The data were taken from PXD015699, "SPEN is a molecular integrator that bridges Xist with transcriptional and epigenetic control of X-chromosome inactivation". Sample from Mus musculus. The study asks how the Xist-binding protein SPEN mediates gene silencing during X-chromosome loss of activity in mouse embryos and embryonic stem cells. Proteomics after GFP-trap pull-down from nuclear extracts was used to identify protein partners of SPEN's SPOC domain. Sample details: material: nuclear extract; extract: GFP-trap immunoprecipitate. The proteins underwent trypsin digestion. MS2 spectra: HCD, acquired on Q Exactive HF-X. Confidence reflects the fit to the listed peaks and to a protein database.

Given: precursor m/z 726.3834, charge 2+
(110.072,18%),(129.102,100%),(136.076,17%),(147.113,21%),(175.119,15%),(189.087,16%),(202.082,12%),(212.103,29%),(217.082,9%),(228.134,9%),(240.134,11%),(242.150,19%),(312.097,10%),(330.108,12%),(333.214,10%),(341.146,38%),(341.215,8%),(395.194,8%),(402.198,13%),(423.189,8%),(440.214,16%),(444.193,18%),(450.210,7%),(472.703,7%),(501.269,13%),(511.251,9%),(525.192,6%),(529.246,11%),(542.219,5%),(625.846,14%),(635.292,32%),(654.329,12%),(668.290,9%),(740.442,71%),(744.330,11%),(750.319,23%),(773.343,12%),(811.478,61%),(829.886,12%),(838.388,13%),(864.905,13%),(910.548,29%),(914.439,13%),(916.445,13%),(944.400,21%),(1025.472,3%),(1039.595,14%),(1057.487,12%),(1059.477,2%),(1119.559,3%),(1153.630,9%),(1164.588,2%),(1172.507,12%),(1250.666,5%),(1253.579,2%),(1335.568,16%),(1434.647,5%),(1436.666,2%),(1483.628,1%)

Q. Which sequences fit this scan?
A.
1) SNPNEVAPALQGVR (confidence 99%)

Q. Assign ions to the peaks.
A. 175.119 (y1) | 740.442 (y7) | 811.478 (y8) | 910.548 (y9) | 1039.595 (y10) | 1153.630 (y11) | 625.846 (y12++) | 202.082 (b2) | 542.219 (b5) | 525.192 (b5-NH3) | 240.134 (internal APA) | 341.146 (internal PNE) | 440.214 (internal PNEV) | 511.251 (internal PNEVA)

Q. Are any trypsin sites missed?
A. Count: 0.

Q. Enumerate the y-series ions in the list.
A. y1, y7, y8, y9, y10, y11 and y12.

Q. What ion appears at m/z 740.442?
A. m/z 740.442 corresponds to y7, i.e. the last 7 residues (PALQGVR), charge 1+.

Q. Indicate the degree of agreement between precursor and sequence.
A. The calculated m/z is 726.3837, so the error is -0.4 ppm.